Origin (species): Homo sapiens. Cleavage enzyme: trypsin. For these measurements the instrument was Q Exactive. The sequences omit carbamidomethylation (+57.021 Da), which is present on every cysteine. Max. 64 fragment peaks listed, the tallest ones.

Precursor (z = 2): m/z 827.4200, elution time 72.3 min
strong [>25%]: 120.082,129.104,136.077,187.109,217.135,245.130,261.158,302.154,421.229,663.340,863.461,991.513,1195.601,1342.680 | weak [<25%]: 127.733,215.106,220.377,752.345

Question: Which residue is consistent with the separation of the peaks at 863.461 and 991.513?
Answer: Observed difference: 128.052. Matching residue: glutamine (Q). Residue mass: 128.059.

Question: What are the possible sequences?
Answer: DVPFGFQTVTSDVNK (0.99)

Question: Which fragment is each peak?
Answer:
  120.082 imm. F
  129.104 y1-H2O
  187.109 a2
  215.106 b2
  217.135 int PF-CO
  245.130 int PF
  261.158 y2
  302.154 int PFG
  663.340 y6
  863.461 y8
  991.513 y9
  1195.601 y11
  1342.680 y12